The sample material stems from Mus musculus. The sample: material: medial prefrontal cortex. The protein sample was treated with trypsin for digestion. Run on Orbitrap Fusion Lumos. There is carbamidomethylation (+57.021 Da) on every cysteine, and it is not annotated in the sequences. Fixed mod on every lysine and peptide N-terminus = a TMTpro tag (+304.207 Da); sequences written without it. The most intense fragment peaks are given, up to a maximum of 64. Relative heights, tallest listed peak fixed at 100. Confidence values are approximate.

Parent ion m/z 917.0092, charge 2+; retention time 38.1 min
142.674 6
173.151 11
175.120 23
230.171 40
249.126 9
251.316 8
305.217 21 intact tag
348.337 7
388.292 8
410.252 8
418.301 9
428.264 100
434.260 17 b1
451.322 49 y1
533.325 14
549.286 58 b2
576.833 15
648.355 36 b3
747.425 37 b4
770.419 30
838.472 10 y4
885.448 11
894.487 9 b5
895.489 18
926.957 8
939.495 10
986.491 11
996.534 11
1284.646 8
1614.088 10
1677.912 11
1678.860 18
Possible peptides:
#1 EDVVFTCQVK (99%)
Modified residues: only the fixed ones; Molecular formula: C69[13C]14H135N15[15N]4O24S; Mass error: +2.1 ppm; Backbone bonds with an ion: 7 of 9; Stretches of unproven order: C7-V9